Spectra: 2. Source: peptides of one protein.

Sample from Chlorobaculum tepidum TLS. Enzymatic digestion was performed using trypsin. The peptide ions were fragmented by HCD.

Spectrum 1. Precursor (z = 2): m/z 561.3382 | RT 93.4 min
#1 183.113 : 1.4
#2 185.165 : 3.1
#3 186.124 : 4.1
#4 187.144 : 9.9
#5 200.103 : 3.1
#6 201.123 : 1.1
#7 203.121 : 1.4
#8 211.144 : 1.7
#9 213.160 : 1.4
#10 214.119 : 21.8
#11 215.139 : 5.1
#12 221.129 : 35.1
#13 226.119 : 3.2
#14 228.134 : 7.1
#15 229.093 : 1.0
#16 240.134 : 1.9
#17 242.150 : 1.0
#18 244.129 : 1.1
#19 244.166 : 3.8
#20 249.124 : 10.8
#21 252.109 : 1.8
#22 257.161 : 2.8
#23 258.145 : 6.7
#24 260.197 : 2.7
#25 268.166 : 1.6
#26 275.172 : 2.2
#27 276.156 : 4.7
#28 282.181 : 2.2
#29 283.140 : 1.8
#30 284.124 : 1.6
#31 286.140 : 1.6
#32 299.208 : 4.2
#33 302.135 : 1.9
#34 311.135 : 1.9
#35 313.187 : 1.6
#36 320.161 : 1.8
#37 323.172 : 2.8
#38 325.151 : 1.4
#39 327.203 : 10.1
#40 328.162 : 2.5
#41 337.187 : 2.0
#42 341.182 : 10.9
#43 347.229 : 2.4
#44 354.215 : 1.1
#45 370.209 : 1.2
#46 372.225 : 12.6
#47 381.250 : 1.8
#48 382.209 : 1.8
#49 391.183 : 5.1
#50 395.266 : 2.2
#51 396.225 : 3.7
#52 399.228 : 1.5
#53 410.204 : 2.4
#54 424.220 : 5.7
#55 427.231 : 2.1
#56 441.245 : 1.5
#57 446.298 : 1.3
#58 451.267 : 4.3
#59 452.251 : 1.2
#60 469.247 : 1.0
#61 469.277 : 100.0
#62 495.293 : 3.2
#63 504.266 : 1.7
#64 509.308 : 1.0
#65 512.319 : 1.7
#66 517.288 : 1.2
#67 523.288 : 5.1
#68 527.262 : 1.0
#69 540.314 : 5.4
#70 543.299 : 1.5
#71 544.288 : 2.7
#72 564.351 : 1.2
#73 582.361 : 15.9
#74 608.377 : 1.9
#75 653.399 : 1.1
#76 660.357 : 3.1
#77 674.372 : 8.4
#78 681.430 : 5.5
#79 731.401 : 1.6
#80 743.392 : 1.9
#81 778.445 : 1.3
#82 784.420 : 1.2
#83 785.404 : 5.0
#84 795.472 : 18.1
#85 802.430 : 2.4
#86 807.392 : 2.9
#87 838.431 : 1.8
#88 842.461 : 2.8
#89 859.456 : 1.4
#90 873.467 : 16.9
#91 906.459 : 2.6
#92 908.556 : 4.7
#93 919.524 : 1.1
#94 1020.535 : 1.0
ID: GGVINVIPPQK - secure
Fragment annotation: 275.172: y2 | 372.225: y3 | 469.277: y4 | 582.361: y5 | 681.430: y6 | 795.472: y7 | 908.556: y8 | 214.119: b3 | 327.203: b4 | 441.245: b5 | 540.314: b6 | 653.399: b7 | 257.161: y2-H2O | 258.145: y2-NH3 | 354.215: y3-H2O | 451.267: y4-H2O | 452.251: y4-NH3 | 778.445: y7-NH3 | 424.220: b5-NH3 | 523.288: b6-NH3 | 186.124: a3 | 299.208: a4 | 512.319: a6 | 185.165: internal VI-CO | 211.144: internal IP | 213.160: internal VI | 226.119: internal PQ | 228.134: internal IN | 323.172: internal PPQ

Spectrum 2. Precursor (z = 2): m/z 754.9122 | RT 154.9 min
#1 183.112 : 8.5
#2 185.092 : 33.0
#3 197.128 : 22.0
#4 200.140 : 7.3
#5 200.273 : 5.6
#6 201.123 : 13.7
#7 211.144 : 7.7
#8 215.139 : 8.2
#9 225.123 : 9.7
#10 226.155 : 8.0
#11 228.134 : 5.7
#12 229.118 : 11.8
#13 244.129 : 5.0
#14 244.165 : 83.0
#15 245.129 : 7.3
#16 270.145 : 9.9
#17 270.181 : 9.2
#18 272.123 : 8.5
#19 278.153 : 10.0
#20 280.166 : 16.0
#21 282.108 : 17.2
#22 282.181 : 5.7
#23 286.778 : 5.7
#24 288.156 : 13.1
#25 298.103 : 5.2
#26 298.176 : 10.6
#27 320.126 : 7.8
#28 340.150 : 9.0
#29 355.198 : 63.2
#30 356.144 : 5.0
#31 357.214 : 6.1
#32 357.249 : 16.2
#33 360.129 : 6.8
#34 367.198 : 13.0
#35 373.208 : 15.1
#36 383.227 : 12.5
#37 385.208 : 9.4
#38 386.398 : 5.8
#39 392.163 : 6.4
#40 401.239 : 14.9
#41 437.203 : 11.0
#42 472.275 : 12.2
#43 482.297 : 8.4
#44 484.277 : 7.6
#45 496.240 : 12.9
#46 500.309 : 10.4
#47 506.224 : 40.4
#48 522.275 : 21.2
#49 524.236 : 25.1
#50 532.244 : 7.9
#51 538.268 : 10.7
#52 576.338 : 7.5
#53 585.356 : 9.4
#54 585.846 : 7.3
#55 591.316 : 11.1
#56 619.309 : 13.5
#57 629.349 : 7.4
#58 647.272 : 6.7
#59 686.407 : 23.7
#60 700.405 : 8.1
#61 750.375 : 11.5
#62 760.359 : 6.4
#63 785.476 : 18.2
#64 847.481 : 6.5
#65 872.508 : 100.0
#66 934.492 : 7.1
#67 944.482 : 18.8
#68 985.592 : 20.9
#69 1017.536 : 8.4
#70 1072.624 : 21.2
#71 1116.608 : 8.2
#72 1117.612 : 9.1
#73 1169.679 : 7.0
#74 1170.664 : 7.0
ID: [Gln->pyro-Glu]-QLDPSISVTLVEPK - secure
Fragment annotation: 244.165: y2 | 373.208: y3 | 472.275: y4 | 585.356: y5 | 686.407: y6 | 785.476: y7 | 872.508: y8 | 985.592: y9 | 1072.624: y10 | 1169.679: y11 | 225.123: b2 | 340.150: b3 | 437.203: b4 | 524.236: b5 | 226.155: y2-H2O | 355.198: y3-H2O | 576.338: y11-H2O++ | 506.224: b5-H2O | 619.309: b6-H2O | 197.128: a2 | 496.240: a5 | 183.112: internal SI-H2O | 185.092: internal PS | 201.123: internal SI | 215.139: internal TL | 229.118: internal LD | 270.145: internal SIS-H2O | 280.166: internal PSI-H2O | 288.156: internal SIS | 298.176: internal PSI | 385.208: internal PSIS | 401.239: internal ISVT | 484.277: internal PSISV

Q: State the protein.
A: Sulfide dehydrogenase, flavoprotein subunit (fccB-1, Q8KDN1).

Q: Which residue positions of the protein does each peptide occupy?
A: QLDPSISVTLVEPK (57-70), GGVINVIPPQK (278-288).

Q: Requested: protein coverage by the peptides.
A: Of 430 residues, they cover 25 (6%).